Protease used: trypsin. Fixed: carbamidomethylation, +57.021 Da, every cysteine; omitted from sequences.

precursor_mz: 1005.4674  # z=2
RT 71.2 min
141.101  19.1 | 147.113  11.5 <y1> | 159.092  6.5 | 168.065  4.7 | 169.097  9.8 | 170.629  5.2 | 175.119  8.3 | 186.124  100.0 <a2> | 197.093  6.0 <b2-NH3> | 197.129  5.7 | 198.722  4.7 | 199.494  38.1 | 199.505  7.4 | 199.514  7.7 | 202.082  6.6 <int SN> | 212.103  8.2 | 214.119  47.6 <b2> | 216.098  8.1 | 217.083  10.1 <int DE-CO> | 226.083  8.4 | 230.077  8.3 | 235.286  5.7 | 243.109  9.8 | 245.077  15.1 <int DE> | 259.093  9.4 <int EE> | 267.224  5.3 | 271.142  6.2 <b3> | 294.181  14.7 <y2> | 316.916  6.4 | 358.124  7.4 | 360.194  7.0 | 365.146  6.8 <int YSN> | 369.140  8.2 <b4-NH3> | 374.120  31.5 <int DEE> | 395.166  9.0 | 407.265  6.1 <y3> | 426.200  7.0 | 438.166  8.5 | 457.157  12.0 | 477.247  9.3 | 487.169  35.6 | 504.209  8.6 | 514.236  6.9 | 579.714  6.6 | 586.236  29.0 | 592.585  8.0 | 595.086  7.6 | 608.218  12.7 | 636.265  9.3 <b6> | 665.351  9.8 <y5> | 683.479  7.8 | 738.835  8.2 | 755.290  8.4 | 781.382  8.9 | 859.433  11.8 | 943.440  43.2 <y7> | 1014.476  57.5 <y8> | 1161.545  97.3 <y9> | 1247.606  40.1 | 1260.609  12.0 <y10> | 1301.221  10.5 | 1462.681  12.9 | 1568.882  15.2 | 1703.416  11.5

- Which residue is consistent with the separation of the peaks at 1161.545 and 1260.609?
  The difference is 99.064, which corresponds to valine (V), residue mass 99.068.

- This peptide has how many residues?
  Residue count: 17.

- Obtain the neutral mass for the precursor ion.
  Neutral mass = 2 × (m/z − 1.00728) = 2008.920 Da.

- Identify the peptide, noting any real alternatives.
  1) NVGDYSNVFAYDEEIFK 0.90